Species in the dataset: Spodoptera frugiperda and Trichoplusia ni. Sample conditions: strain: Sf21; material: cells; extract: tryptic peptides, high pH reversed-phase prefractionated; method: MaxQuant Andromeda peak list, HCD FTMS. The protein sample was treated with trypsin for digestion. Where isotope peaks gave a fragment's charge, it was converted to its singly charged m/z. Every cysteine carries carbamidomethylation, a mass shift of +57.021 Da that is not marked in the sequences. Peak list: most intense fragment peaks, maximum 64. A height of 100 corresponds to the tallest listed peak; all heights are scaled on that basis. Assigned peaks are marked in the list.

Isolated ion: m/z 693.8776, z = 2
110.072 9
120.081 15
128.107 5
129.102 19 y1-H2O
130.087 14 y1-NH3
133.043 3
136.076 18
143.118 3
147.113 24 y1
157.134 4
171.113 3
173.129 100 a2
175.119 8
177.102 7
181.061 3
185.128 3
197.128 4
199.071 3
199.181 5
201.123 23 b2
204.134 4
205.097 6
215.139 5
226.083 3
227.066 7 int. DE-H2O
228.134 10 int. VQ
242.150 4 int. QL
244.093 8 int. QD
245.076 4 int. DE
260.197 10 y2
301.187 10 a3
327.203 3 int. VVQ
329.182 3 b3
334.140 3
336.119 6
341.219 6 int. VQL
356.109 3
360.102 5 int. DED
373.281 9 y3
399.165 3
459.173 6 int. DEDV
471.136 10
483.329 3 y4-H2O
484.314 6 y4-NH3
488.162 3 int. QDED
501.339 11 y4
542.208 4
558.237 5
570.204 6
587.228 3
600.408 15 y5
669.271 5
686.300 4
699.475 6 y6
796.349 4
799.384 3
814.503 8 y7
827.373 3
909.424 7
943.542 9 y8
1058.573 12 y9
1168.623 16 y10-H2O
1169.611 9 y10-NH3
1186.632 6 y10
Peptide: TVQDEDVVQLIK (0.99)
Molecular formula: C60H103N15O22 | Monoisotopic mass: 1385.7402 Da | Precursor mass error: +0.3 ppm | Intensity explained: 67% | Backbone bonds with an ion: 10 of 11 | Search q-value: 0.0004 | Protein: Developmentally-regulated GTP-binding protein 2 (LOC118264348, A0A2H1VPR7) | Position in protein: 352-363 | Protein's organism: Spodoptera frugiperda | Measured neutral mass: 1385.741 Da | Cleavage: one end was not made by the enzyme